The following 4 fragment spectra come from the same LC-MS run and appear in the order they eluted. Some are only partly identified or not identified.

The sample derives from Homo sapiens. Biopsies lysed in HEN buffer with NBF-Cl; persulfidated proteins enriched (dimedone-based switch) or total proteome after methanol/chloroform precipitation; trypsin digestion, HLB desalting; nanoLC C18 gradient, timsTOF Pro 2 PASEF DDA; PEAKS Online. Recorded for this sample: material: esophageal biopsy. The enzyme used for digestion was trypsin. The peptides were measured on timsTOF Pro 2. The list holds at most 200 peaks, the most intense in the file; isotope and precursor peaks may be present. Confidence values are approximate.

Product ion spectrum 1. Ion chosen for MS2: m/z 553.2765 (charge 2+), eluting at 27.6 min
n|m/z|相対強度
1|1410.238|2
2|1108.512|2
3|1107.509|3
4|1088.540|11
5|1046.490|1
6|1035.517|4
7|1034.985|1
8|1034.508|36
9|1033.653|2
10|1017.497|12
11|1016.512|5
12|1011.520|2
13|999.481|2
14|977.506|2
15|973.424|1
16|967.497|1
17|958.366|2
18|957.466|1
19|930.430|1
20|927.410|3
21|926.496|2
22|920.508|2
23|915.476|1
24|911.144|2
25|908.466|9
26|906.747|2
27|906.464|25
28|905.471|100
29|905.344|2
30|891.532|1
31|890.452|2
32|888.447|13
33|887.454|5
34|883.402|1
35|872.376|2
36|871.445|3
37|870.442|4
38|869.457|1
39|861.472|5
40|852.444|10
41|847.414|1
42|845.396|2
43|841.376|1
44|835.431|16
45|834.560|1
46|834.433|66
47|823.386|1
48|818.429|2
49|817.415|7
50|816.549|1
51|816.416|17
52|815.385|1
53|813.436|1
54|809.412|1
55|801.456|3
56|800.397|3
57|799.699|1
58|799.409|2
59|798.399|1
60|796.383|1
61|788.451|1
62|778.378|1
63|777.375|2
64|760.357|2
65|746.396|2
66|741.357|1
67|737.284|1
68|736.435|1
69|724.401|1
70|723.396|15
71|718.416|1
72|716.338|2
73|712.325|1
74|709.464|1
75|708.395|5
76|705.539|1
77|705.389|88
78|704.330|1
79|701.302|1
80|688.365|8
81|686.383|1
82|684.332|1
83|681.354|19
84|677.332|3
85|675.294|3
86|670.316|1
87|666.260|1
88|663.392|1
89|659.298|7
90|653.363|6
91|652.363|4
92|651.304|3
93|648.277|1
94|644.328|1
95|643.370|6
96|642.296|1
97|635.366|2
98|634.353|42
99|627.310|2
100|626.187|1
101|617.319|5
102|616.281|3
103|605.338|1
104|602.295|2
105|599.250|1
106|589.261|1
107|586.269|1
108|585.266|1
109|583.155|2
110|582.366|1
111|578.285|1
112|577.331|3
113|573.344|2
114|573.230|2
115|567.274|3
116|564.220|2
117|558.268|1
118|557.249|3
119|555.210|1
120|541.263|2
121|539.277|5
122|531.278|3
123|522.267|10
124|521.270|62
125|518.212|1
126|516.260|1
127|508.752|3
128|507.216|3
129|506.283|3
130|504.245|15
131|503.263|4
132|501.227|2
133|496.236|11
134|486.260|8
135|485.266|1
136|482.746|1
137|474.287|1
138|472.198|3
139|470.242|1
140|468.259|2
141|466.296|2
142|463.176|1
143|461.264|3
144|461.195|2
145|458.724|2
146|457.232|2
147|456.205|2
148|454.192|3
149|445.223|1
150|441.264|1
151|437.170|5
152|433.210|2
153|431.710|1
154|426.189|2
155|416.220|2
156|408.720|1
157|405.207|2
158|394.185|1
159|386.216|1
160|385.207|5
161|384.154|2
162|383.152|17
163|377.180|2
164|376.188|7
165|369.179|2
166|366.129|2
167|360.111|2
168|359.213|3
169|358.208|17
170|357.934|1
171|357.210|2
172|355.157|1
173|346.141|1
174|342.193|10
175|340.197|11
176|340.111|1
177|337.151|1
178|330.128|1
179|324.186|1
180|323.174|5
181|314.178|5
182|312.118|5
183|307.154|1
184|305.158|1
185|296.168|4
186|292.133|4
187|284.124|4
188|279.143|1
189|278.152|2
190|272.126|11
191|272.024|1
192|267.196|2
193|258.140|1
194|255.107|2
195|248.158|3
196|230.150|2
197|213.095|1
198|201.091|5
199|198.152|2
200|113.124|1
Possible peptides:
1. AEAEALYQT[-18.0106]K, 85%
2. other, 15%
Elemental formula: C49H76N12O17
Observed mass: 1104.538 Da
Peak identities: y8 905.47, y6 705.39, y7 834.43, y4 521.27, y5 634.35, y9 1034.51, y3 358.21, b4-H2O 383.15, y7-H2O 816.42, y7 M+1 835.43, y4-NH3 504.25, y8-NH3 888.45, y9-NH3 1017.50, y3-H2O 340.20, b3 272.13, y6-NH3 688.37, y7-H2O M+1 817.42, int(EAE-H2O) 312.12, y8-H2O 887.45, y9-H2O 1016.51, int(AEAL) 385.21, y5-NH3 617.32, y9 M+1 1035.52, y4-H2O 503.26, y3 M+1 359.21, b5-H2O 454.19, b5 472.20, b6-H2O 567.27, y9-H2O^2 508.75, y2 230.15, b4-H2O M+1 384.15, y7-H2O^2 408.72, int(EAE) 330.13

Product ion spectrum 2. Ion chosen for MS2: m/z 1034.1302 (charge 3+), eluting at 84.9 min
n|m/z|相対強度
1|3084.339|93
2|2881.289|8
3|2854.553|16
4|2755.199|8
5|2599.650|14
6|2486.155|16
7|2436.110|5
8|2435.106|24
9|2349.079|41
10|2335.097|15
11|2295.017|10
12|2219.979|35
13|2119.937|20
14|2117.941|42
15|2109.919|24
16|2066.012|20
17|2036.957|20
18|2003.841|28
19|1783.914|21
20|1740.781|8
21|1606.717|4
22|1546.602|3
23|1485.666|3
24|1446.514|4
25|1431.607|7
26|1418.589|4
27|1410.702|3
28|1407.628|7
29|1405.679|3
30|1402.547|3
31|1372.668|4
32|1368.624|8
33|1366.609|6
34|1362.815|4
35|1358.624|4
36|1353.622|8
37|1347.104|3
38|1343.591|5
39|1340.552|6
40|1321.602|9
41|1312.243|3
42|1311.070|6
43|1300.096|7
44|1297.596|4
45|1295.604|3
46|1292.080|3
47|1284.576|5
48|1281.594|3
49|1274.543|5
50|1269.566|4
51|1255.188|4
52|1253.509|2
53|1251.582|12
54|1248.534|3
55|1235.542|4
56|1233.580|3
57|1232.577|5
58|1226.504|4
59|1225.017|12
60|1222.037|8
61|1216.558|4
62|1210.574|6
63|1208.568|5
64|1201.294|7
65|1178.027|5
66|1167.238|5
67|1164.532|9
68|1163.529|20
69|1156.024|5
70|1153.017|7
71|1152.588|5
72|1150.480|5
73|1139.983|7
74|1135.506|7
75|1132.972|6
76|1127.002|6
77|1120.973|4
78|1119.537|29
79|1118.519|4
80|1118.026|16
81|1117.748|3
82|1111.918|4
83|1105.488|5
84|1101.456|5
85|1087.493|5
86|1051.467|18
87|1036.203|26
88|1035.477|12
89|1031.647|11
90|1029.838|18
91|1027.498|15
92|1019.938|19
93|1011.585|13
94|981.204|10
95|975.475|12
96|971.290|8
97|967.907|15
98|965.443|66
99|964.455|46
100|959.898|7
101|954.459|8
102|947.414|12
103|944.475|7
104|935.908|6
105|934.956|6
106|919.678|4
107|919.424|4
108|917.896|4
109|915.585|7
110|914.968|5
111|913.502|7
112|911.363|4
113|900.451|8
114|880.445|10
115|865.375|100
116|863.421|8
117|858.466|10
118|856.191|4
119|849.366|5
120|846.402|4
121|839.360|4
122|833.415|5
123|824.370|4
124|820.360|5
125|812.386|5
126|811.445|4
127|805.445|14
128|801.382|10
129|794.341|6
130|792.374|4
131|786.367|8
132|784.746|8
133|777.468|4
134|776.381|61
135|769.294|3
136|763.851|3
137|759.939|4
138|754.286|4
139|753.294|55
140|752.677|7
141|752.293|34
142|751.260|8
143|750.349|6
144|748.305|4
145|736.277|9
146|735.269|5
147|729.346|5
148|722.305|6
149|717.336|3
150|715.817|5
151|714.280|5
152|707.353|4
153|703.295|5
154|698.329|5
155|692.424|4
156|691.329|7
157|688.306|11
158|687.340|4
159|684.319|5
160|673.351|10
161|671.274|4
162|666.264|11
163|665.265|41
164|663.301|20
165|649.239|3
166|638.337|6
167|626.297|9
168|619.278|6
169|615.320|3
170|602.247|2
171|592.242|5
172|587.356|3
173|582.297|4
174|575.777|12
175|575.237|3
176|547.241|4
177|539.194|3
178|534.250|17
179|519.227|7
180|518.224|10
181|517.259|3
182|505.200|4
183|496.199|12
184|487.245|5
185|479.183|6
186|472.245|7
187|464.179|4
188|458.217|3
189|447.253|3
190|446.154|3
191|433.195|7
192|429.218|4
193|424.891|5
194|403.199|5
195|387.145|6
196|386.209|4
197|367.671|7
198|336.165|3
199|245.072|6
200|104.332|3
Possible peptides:
1. MFFDAELSQMQT[-18.0106]HVSDTSVVLSM[+15.9949]DNNR, 10%
2. MFFD[-18.0106]AELSQMQTHVSDTSVVLSM[+15.9949]DNNR, 10%
3. MFFDAELS[-18.0106]QMQTHVSDTSVVLSM[+15.9949]DNNR, 5%
4. MFFDAELSQMQTHVS[-18.0106]DTSVVLSM[+15.9949]DNNR, 5%
5. other, 70%
These differ only in where the modification sits.
Observed mass: 3099.369 Da
Peak identities for the leading candidate: y7 865.38, y8 964.46, y5 665.27, b21 2349.08, y6 752.29, b19-NH3 2119.94, b9-H2O 1051.47, y11 1251.58, y10^2 575.78, y8-NH3 947.41, y5 M+1 666.26, y7-CH4SO 801.38, y4 518.22, y11^2 626.30, y8-CH4SO 900.45, y7^2 433.20, y4 M+1 519.23, y12 1366.61, y6-NH3 735.27, y3 403.20, b14^2 824.37, b23^2 1292.08

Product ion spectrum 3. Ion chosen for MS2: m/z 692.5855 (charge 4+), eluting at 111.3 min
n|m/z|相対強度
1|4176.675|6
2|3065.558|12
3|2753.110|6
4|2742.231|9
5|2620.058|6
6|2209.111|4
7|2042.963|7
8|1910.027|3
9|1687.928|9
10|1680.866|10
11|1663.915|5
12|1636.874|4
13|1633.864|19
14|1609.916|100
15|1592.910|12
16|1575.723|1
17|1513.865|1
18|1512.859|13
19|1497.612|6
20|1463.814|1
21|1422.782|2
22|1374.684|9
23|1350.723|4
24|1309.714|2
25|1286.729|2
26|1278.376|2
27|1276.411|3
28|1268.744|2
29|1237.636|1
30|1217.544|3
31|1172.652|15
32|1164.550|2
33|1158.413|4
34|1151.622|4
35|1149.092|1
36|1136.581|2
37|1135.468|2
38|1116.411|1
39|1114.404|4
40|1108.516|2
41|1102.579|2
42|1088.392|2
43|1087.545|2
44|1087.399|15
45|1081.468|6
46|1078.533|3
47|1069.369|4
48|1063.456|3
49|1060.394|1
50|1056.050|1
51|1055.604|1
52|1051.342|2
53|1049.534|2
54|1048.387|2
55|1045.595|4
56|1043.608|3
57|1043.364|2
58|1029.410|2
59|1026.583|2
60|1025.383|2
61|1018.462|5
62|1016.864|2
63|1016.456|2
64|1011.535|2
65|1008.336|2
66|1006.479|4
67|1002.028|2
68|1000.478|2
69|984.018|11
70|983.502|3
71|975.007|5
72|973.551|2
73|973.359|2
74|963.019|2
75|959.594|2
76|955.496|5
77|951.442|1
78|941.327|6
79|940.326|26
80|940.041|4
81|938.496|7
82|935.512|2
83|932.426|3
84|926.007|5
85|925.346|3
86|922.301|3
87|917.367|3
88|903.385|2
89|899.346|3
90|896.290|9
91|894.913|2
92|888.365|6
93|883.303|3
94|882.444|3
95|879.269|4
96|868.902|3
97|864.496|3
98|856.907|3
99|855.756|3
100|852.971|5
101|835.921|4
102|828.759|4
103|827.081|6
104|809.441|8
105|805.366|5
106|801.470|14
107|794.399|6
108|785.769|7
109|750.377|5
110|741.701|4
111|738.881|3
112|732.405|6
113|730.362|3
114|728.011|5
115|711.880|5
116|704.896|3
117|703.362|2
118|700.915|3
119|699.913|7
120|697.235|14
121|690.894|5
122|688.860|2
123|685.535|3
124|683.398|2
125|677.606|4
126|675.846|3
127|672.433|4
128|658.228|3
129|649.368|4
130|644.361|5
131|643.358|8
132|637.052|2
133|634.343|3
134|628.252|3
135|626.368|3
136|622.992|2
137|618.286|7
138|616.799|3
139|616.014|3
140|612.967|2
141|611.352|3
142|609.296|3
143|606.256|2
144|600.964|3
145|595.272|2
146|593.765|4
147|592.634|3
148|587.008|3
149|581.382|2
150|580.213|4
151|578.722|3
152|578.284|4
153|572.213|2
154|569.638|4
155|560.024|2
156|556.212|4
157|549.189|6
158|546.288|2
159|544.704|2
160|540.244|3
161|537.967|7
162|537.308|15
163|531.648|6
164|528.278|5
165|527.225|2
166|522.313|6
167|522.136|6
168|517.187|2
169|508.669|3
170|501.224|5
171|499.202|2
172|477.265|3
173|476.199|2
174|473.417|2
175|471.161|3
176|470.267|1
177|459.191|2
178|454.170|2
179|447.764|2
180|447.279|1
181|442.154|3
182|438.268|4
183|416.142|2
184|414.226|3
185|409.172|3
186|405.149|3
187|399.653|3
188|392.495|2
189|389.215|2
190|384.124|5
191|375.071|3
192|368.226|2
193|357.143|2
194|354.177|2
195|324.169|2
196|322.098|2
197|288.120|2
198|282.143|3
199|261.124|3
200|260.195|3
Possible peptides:
1. DATNVGDEGGFAPNILENKEGLELLK, carrying an aluminium ion in place of three protons (+23.958 Da) at an undetermined site, 40%
2. other, 60%
Observed mass: 2766.313 Da
Peak identities: y14 1609.92, b10 940.33, y10 1172.65, b11 1087.40, y14^3 537.31, b7 697.24, y7 801.47, y13 1512.86, y14-NH3 1592.91, y12^2 699.91, y9^2 522.31, b10 M+1 941.33, b5 501.22, y15-NH3 1663.92, y6 672.43, int(PNIL) 438.27, b12 1158.41, b11-H2O 1069.37, y9 1043.61, b10-H2O 922.30, b6-H2O 540.24, y2 260.20, b9 883.30, y9-NH3 1026.58, y18-NH3^2 963.02, b3 288.12, y13 M+1 1513.87

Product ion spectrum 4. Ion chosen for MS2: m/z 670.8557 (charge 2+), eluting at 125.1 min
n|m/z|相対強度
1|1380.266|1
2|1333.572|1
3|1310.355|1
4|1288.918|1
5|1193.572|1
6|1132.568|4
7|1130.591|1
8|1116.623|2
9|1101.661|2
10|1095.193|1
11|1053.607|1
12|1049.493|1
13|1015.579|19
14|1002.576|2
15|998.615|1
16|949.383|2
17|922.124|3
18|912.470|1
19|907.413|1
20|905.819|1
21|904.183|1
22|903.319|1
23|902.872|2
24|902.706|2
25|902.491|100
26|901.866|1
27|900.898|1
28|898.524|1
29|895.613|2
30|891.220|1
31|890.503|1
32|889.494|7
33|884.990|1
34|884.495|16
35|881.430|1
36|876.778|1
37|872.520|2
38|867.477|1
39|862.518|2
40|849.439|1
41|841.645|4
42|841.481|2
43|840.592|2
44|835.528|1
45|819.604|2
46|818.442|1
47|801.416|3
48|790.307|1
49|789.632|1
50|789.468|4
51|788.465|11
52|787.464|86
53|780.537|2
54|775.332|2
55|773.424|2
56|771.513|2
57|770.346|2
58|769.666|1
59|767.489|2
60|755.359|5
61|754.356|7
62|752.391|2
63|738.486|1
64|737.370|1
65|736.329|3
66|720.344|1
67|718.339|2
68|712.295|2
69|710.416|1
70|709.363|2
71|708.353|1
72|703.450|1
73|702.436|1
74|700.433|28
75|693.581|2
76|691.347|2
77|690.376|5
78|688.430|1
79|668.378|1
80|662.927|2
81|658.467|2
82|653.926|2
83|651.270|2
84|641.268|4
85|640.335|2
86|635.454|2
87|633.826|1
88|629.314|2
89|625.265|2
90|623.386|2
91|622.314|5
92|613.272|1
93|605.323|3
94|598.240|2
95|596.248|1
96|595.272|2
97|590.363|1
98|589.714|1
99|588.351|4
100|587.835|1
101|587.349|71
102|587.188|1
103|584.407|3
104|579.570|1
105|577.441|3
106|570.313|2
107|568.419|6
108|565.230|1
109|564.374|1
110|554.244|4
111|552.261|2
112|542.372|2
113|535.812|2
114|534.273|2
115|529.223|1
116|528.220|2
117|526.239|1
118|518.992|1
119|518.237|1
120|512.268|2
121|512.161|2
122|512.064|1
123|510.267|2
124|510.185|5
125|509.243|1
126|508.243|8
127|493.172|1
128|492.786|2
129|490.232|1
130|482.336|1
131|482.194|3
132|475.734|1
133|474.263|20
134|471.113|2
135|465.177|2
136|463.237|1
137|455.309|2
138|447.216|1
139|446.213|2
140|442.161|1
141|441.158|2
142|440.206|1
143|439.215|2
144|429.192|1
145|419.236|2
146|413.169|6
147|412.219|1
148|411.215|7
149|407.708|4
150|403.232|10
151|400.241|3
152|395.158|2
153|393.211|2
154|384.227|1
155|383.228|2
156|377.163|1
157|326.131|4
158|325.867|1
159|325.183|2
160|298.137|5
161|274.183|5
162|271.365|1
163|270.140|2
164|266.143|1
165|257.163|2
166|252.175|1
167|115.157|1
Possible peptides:
1. N[-17.0265]LDLDSIIAEVR, 70%
2. other, 30%
Observed mass: 1339.697 Da
Peak identities: y8 902.49, y7 787.46, y5 587.35, y6 700.43, y4 474.26, y9 1015.58, y8-H2O 884.50, y7 M+1 788.47, y3 403.23, b7 754.36, y2 274.18, a3 298.14, b7 M+1 755.36, y5 M+1 588.35, y7 M+2 789.47, b3 326.13, b6 641.27, b5 554.24, b4 439.22, y2-NH3 257.16, y5-NH3 570.31, y10 1130.59, b8-H2O 849.44, b10-H2O 1049.49